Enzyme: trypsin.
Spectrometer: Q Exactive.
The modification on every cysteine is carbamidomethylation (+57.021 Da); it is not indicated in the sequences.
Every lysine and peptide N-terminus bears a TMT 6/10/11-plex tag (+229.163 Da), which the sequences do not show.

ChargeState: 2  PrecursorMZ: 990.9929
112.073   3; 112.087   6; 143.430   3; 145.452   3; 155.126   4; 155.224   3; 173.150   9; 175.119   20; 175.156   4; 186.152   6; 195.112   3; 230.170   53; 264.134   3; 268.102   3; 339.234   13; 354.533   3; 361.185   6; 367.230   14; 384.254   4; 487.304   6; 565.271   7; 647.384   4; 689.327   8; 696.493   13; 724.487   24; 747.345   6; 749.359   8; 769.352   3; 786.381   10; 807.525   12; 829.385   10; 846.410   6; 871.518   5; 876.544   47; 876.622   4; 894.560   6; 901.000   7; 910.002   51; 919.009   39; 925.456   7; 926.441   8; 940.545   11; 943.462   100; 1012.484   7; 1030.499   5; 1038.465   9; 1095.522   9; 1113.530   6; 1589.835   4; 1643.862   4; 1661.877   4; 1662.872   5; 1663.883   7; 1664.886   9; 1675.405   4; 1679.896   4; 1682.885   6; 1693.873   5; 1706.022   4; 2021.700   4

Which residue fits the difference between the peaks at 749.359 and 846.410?
Delta = 97.051; match: proline (P) (residue mass 97.053).

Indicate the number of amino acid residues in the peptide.
13 amino acid residues.

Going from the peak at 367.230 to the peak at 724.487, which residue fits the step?
Peak-to-peak difference 357.257; matches lysine (K) with a TMT 6/10/11-plex tag, residue mass 357.258.

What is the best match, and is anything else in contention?
1. HKM(+15.99)S(+79.97)PPPSGFGER (confident)

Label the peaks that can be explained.
Imm-R-NH3 = 112.087, y1+ = 175.119, intact tag = 230.170, a1+ = 339.234, y3+ = 361.185, b1+ = 367.230, y5+ = 565.271, a2+ = 696.493, b2+ = 724.487, y7+ = 749.359, internal KM(+15.99)S(+79.97)P = 769.352, b3-CH4SO+ = 807.525, y8-NH3+ = 829.385, y8+ = 846.410, b3+ = 871.518, y9-H2O+ = 925.456, y9-NH3+ = 926.441, b4-H3PO4+ = 940.545, y9+ = 943.462, y10-H3PO4+ = 1012.484

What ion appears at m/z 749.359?
m/z 749.359, ion y7+, the last 7 residues (PSGFGER), charge 1+.

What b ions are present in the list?
b1, b2 and b3.

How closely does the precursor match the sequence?
m/z calculated: 990.9920. Resulting error: +0.9 ppm.